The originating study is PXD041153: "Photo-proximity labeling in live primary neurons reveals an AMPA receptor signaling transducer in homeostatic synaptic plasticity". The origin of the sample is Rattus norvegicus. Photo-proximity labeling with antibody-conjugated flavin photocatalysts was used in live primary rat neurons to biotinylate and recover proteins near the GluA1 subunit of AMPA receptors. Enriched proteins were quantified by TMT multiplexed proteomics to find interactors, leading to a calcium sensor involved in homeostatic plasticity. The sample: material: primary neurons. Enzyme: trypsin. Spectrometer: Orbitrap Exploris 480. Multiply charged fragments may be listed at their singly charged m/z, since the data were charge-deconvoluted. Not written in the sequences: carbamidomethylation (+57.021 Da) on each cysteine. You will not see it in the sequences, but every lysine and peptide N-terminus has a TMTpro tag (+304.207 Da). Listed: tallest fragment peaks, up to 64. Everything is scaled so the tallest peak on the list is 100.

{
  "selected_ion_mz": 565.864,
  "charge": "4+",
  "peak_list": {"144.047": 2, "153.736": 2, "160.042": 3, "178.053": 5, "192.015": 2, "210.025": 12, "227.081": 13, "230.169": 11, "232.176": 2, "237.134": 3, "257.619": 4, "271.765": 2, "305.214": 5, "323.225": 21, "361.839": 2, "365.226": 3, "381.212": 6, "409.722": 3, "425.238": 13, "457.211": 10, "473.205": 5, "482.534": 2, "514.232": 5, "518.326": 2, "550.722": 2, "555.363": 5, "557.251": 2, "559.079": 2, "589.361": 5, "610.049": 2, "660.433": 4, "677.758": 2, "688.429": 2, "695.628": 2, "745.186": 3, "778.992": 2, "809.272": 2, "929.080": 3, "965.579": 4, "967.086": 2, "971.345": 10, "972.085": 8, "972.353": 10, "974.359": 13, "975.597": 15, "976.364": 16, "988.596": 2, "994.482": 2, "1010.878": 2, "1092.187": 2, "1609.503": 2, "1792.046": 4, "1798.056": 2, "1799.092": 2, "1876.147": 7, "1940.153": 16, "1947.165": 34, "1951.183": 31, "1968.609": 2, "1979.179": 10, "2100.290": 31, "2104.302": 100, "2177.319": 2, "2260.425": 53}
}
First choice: VNAVPRPIPEKK
Conf.: strong
PTMs: only the fixed ones | Share of listed intensity explained: 14% | Bond coverage: 6 of 11 | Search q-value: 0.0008 | Neutral mass: 2259.427 Da
Ions assigned: 305.214 -> whole tag, 518.326 -> b2, 555.363 -> y4++, 589.361 -> b3, 660.433 -> y6++, 688.429 -> b4, 929.080 -> y11++, 2260.425 -> prec